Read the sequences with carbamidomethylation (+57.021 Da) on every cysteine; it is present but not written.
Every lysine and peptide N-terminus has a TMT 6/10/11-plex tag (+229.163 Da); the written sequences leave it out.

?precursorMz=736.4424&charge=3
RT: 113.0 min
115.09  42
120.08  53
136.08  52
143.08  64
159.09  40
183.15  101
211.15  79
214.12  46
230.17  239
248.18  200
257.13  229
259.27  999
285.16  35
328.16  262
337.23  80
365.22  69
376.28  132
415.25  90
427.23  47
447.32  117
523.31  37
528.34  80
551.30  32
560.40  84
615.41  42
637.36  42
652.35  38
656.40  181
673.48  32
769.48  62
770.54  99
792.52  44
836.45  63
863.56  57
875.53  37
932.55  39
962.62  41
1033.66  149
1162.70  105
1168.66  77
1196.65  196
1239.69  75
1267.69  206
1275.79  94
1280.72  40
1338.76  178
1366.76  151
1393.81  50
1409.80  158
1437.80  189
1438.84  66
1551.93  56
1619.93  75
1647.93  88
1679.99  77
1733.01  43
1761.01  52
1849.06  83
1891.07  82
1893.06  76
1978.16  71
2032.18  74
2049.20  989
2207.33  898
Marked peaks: precursor 2207.33; tag ion 230.17; b_10 1267.69; b_9 1196.65; b_12 1437.80; b_5 656.40; a_11 1338.76; a_12 1409.80; b_11 1366.76; y_1 376.28; y_2 447.32; y_9 1162.70; y_5 770.54; y_10 1275.79; b_3 415.25; b_14 1647.93; y_3 560.40; b_4 528.34; y_13 1679.99; a_9 1168.66; a_10 1239.69; a_14 1619.93; b_6 769.48; y_12 1551.93; b_15 1761.01; immonium Y 136.08; b_7 932.55; y_4 673.48
Leading candidate: GGAIQIYLEAVAPLIAK with a sodium ion in place of a proton (+21.982 Da); the site is not settled [highly likely, 90%]

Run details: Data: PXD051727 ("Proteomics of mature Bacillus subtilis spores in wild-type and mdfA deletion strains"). Taxon: Bacillus subtilis PY79. Sample details: strain: PY79; material: mature spores; extract: high pH reversed-phase peptide fraction; fraction: 8. Proteins were subjected to digestion with trypsin. Note that the instrument was Orbitrap Fusion.